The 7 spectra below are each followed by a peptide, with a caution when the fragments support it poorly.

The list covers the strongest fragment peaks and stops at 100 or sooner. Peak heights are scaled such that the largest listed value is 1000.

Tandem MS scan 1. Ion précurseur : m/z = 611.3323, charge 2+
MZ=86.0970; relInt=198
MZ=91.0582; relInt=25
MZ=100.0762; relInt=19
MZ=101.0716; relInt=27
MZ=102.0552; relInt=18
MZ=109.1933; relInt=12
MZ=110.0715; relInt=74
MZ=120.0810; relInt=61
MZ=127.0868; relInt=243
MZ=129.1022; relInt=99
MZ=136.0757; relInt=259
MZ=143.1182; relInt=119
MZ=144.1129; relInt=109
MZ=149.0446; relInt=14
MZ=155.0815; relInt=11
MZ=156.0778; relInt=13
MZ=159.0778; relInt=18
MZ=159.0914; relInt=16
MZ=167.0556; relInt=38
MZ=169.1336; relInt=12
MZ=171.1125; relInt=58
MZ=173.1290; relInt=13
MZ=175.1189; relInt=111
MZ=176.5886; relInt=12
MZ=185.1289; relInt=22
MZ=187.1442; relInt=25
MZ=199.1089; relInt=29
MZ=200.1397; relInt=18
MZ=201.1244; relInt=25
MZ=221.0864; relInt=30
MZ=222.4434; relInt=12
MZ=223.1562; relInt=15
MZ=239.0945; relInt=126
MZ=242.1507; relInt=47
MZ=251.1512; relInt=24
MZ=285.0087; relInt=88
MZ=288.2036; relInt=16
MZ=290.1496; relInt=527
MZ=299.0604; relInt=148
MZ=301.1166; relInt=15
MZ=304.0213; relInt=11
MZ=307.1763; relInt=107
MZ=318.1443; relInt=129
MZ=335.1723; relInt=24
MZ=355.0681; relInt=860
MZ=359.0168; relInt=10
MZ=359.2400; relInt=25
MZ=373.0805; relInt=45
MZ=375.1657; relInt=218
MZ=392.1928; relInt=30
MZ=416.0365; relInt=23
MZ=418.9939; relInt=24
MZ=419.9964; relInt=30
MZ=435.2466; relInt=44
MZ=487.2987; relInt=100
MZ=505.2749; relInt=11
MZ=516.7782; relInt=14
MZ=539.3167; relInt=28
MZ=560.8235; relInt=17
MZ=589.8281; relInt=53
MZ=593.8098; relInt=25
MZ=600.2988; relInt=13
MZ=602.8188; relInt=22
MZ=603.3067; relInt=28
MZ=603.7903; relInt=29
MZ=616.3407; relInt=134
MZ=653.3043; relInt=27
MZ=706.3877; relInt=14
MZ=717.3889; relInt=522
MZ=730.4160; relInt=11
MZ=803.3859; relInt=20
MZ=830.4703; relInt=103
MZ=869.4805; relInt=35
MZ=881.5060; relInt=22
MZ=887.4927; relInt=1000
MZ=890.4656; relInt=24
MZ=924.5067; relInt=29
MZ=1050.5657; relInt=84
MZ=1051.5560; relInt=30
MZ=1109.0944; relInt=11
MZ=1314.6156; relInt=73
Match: K[Carbamyl]YGLTEQALR (confidence 0.90)
Interpreted peaks: Imm-L/I (86.10); Imm-Q (101.07); Imm-E (102.06); Imm-Y (136.08); int(GL-CO) (143.12); a1 (144.11); int(GL) (171.11); y1 (175.12); int(AL) (185.13); y2 (288.20); a2 (307.18); b2-NH3 (318.14); b2 (335.17); y3 (359.24); b3-NH3 (375.17); b3 (392.19); y8-H2O++ (435.25); y4 (487.30); b4 (505.27); y9-H2O++ (516.78); prec-NH3++ (602.82); y5 (616.34); y6 (717.39); y7 (830.47); y8-H2O (869.48); y8 (887.49); y9 (1050.57)

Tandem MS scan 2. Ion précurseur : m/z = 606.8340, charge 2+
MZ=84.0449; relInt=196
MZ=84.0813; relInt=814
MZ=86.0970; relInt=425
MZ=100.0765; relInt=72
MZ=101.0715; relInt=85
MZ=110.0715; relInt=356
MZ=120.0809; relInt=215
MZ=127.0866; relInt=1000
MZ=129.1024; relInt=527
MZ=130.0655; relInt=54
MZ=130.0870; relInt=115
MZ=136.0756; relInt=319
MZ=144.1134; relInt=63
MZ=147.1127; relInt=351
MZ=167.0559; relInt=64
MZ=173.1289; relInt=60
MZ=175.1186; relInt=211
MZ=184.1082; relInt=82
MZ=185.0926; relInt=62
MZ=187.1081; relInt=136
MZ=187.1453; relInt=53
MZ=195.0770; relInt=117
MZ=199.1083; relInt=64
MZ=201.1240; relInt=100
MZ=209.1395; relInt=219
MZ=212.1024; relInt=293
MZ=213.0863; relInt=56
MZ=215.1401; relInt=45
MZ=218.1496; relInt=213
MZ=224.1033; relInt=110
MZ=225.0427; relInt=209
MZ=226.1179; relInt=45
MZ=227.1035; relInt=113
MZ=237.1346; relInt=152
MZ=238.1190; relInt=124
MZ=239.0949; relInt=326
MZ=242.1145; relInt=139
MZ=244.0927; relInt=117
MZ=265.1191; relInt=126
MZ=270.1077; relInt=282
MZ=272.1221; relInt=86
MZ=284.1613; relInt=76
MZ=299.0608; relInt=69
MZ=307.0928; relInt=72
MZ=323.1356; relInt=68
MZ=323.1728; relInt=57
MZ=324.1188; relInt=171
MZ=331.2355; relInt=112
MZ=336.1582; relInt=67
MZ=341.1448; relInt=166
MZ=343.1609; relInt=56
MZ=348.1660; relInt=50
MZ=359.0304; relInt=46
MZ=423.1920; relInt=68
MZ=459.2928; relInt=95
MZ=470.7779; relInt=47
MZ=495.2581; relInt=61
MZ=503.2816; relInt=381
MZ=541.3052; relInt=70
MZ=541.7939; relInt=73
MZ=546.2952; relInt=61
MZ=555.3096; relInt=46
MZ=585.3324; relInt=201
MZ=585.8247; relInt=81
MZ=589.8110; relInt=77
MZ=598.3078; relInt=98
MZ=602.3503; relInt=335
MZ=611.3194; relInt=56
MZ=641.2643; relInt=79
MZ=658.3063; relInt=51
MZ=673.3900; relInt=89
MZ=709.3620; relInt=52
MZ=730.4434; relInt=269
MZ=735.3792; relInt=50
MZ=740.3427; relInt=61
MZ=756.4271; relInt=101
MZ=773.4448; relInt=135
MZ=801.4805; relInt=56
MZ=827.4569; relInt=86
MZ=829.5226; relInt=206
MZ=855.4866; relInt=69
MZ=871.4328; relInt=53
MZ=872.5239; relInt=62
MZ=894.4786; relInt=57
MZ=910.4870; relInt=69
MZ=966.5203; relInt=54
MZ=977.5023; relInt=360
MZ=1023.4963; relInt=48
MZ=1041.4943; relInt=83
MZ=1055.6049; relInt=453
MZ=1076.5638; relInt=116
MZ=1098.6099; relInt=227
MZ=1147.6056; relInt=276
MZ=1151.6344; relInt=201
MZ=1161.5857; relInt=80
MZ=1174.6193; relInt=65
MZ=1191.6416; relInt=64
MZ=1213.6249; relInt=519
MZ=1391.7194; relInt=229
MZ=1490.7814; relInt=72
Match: NPEVK[Carbamyl]VGDLAK (confidence 0.90)
Interpreted peaks: Imm-E-H2O (84.04); Imm-K-NH3 (84.08); Imm-L/I (86.10); y1-H2O (129.10); y1-NH3 (130.09); y1 (147.11); a2 (184.11); b2-NH3 (195.08); y2-NH3 (201.12); b2 (212.10); y2 (218.15); int(VGD) (272.12); b3-H2O (323.14); b3-NH3 (324.12); y3 (331.24); b3 (341.14); y5 (503.28); y6 (602.35); b5 (611.32); y7-NH3 (756.43); y7 (773.44); y8-NH3 (855.49); y8 (872.52); b9-H2O (977.50); y10 (1098.61)

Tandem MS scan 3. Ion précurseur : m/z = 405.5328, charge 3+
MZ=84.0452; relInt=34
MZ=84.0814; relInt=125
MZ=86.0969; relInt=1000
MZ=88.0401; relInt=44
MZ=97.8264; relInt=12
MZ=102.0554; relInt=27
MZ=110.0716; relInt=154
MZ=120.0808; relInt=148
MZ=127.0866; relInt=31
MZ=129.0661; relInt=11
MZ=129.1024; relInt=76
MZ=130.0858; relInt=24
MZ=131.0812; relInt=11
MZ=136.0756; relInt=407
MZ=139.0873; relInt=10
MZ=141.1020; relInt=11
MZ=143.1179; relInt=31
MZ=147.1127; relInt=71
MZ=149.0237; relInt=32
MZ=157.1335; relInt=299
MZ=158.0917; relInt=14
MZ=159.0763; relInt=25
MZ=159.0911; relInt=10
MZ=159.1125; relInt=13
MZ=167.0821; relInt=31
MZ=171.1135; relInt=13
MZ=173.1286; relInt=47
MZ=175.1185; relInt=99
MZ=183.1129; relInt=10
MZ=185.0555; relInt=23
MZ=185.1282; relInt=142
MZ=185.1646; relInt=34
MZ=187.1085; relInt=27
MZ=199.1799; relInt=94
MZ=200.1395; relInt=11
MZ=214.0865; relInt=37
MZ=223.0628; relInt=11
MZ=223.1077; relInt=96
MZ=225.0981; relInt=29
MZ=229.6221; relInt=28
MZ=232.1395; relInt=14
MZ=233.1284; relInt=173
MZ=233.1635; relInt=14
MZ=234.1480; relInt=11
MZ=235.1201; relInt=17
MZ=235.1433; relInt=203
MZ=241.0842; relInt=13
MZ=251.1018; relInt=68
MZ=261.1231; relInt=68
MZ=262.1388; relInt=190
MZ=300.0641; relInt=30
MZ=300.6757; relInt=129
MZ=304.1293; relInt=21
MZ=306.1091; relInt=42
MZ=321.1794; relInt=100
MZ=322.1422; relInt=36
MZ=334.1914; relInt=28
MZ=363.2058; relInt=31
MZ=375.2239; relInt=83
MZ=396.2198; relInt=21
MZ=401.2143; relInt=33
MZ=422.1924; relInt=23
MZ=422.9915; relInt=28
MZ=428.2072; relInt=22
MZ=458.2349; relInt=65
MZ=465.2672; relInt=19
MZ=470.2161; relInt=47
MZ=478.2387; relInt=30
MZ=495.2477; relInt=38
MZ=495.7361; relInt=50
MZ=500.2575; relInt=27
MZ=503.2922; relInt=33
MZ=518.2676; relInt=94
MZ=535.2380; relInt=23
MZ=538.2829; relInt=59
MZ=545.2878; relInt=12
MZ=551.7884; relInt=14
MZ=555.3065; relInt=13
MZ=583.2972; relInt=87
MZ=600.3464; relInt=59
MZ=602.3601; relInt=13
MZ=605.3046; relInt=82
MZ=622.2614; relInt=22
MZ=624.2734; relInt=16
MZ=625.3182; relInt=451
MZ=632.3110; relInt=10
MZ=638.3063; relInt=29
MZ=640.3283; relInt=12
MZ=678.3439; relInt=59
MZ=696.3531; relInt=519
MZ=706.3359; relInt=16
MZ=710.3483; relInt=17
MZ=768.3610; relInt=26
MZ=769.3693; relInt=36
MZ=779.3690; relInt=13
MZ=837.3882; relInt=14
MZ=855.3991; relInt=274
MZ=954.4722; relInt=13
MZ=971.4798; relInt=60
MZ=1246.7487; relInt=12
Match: PYVSYFHSSK (confidence 0.98)
Interpreted peaks: Imm-K-NH3 (84.08); Imm-H (110.07); Imm-F (120.08); y1-H2O (129.10); y1-NH3 (130.09); Imm-Y (136.08); y1 (147.11); y4++ (229.62); a2 (233.13); y2 (234.15); b2 (261.12); y3 (321.18); y7++ (428.21); y4 (458.23); y5 (605.30); y6 (768.36); y7-H2O (837.39); y7 (855.40); y8 (954.47)

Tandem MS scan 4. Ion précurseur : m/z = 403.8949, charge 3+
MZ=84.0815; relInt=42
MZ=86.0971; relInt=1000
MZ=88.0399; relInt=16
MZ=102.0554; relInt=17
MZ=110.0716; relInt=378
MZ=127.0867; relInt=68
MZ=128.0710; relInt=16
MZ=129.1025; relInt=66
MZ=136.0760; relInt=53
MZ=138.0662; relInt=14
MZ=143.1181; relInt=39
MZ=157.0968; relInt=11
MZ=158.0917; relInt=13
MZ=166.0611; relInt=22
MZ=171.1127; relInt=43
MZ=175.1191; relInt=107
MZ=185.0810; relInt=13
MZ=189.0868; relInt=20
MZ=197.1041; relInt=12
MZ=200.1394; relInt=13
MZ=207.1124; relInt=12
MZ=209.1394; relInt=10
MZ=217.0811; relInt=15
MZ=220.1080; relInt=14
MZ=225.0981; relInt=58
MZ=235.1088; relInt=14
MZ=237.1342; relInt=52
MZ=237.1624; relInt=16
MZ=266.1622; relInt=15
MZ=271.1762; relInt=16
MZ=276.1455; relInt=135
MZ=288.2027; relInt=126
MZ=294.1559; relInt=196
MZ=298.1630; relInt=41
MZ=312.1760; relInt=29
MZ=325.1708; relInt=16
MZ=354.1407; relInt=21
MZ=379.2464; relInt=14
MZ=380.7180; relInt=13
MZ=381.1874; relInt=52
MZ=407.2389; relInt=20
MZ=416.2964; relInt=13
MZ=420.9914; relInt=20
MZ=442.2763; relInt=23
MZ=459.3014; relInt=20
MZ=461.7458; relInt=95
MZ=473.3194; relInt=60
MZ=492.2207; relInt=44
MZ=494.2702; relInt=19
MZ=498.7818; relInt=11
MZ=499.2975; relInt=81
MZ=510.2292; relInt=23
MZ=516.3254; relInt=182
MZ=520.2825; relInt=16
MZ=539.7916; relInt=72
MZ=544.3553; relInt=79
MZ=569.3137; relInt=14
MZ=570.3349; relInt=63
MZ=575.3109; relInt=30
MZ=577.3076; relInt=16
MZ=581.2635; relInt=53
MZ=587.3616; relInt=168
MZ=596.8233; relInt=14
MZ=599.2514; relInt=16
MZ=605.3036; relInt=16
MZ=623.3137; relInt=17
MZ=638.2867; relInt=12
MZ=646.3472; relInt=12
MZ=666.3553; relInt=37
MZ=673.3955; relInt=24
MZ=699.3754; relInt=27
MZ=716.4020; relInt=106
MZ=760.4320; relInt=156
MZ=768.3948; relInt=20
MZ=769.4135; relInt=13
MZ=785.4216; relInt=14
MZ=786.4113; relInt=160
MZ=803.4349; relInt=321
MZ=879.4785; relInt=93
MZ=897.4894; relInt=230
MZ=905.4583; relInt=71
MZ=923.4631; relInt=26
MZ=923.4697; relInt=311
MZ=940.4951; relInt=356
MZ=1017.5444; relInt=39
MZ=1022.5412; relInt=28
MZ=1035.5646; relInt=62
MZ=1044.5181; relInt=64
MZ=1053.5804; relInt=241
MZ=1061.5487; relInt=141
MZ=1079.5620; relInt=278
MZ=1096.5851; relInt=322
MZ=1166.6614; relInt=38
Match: no reliable match

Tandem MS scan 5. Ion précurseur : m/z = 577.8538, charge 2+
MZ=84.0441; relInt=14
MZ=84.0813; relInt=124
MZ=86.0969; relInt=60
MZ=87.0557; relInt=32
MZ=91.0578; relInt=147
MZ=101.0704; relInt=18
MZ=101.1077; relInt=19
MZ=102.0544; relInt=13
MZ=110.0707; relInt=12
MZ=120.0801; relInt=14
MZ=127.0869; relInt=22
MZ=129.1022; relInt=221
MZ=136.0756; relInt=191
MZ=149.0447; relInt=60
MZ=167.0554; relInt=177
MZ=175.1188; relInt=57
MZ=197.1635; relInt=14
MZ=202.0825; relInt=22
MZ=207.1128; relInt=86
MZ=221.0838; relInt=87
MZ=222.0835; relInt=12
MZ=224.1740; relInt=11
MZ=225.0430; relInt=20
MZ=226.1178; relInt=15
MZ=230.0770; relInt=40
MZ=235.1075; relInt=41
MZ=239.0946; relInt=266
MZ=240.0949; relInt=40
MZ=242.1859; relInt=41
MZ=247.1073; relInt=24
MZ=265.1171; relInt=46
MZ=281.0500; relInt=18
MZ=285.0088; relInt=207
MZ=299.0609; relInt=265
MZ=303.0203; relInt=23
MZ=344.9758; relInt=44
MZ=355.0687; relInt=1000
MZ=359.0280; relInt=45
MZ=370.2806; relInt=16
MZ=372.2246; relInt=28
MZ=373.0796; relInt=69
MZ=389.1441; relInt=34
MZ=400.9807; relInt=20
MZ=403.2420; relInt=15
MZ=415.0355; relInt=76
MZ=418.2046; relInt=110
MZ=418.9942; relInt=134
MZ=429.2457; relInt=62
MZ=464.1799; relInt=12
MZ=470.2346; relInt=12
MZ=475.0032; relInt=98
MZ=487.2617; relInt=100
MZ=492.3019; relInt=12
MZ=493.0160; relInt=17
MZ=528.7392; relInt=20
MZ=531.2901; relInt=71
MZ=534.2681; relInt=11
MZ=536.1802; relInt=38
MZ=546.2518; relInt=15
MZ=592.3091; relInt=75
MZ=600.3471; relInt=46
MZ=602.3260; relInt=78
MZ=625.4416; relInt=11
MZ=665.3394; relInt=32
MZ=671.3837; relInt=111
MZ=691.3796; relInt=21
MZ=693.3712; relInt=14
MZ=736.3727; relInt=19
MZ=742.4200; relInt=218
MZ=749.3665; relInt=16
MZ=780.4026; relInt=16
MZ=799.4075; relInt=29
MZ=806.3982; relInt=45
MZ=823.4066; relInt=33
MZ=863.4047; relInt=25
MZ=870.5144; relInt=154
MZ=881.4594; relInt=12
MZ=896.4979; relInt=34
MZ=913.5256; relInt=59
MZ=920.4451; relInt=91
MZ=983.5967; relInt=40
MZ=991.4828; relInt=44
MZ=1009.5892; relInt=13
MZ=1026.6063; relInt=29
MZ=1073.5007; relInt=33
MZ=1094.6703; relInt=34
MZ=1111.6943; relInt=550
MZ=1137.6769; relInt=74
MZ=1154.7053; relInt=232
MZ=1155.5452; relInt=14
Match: KLK[Carbamyl]AALPNTR (confidence 0.40)
Interpreted peaks: Imm-K-NH3 (84.08); Imm-L/I (86.10); Imm-N (87.06); a1 (101.11); y1 (175.12); b2-H2O (224.17); b2 (242.19); y4-NH3 (470.23); y4 (487.26); y5 (600.35); y6 (671.38); y7 (742.42); y8-NH3 (896.50); y8 (913.53); y9 (1026.61); prec (1154.71)

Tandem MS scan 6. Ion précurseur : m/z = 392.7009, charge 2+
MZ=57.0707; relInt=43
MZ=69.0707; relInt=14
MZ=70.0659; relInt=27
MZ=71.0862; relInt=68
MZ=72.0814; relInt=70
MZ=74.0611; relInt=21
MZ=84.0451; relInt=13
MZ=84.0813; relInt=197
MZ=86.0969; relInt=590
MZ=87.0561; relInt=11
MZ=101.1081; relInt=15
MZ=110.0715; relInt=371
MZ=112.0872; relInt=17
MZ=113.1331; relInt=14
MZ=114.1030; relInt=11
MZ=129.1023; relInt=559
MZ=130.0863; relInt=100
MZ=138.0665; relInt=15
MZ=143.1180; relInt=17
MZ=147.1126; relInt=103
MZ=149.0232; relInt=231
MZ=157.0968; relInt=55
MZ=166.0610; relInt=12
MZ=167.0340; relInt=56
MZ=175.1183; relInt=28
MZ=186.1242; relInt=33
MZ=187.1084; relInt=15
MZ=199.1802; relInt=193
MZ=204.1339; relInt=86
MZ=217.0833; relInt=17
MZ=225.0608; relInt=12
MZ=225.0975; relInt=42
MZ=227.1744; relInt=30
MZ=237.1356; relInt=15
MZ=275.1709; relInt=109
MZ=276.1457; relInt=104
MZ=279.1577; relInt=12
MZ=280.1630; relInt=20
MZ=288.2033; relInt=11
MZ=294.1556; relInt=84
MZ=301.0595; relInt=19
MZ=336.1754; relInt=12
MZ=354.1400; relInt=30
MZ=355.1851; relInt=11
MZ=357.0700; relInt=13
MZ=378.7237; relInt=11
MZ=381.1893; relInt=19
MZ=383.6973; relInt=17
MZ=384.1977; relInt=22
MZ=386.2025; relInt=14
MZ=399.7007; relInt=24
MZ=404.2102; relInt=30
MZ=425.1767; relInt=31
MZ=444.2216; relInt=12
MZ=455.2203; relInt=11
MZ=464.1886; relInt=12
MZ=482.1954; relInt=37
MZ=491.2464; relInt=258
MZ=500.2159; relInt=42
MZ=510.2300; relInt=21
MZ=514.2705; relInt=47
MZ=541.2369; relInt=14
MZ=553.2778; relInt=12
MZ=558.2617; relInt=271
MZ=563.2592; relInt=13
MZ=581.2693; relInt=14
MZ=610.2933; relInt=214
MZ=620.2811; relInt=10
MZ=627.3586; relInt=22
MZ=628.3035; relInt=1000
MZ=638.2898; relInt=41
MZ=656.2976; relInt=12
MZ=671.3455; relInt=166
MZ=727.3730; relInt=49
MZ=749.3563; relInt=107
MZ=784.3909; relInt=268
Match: GVHSEAGK (confidence 0.99)
Interpreted peaks: Imm-V (72.08); Imm-E-H2O (84.05); Imm-K-NH3 (84.08); Imm-K (101.11); Imm-H (110.07); a2 (129.10); y1-NH3 (130.09); y1 (147.11); b2 (157.10); y2-H2O (186.12); y2-NH3 (187.11); y2 (204.13); int(SE) (217.08); int(HS) (225.10); int(VH) (237.14); y3 (275.17); b3-H2O (276.15); b3 (294.16); int(HSE) (354.14); y7-H2O++ (355.19); b4 (381.19); prec-H2O++ (383.70); y4-H2O (386.20); y4 (404.21); int(HSEA) (425.18); y5 (491.25); b5 (510.23); b6-H2O (563.26); b6 (581.27); y6-H2O (610.29); b7-H2O (620.28); y6 (628.30); b7 (638.29); y7 (727.37); prec (784.39)

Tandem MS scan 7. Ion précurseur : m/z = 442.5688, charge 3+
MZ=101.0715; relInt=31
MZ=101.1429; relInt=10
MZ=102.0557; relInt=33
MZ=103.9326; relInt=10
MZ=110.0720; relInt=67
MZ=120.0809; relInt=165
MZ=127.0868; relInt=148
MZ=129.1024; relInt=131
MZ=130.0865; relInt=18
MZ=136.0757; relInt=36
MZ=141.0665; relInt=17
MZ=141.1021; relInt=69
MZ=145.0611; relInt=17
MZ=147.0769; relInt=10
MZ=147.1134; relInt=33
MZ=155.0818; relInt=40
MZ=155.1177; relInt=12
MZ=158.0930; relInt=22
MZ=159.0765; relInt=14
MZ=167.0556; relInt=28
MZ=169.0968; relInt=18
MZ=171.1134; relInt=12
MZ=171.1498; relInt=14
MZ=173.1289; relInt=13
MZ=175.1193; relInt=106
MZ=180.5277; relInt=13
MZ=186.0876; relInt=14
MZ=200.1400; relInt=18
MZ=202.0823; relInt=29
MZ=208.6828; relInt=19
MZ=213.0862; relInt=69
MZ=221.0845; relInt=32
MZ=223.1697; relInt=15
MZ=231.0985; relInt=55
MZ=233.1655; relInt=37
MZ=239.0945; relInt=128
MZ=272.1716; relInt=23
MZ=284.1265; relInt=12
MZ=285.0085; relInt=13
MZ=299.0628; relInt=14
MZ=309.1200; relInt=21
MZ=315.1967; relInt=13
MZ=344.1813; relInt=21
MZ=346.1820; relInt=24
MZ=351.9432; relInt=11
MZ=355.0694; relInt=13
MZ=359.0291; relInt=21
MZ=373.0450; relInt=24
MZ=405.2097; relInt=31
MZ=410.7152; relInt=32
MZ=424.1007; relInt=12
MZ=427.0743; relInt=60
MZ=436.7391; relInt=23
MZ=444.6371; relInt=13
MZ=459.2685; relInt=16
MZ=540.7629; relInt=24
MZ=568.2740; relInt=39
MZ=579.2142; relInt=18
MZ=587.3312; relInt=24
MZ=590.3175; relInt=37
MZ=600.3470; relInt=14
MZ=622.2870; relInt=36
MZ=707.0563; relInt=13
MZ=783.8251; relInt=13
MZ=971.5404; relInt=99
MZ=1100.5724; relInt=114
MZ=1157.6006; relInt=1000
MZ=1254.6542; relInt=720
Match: APGEVNE[Carbamidomethyl]QLRR (confidence 0.50)
Interpreted peaks: Imm-Q (101.07); Imm-E (102.06); int(PG-CO) (127.09); a2 (141.10); int(PG) (155.08); y1-NH3 (158.09); b2 (169.10); y1 (175.12); int(PGE) (284.13); y6++ (436.74); b6 (568.27); y7 (971.54); y8 (1100.57); y9 (1157.60); y10 (1254.65)

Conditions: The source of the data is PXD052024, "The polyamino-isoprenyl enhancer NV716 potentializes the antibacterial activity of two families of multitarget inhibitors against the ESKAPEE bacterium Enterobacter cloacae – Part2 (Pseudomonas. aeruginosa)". Biological source: Pseudomonas aeruginosa BWHPSA046. Target proteins of the cyclophostin/cyclipostin analog inhibitor probe CyC32yne were captured from a total lysate of Pseudomonas aeruginosa PAO1 by click-chemistry activity-based protein profiling. Probe-treated lysate was compared with a DMSO control lysate by label-free proteomics. Proteins were proteolysed with trypsin. The instrument in this experiment was Q Exactive Plus. Fragments with a clear isotope pattern were recalculated as singly charged ions.